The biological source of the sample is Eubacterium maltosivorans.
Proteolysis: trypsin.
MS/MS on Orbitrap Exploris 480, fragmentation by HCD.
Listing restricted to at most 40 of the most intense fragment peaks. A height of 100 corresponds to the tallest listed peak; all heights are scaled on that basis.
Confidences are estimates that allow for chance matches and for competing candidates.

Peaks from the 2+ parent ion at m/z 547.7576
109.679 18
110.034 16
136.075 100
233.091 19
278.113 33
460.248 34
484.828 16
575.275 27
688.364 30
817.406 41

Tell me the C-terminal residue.
K = lysine.

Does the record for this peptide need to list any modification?
No reportable modification.

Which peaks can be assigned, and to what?
460.248: y4
575.275: y5 +D
688.364: y6 +I
817.406: y7 +E
278.113: b2 +YN
136.075: Y immonium

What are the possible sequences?
YNEIDAQNK
Est. probability: 99%

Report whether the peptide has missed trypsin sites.
None present.

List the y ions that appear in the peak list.
y4, y5, y6 and y7.

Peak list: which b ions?
b2.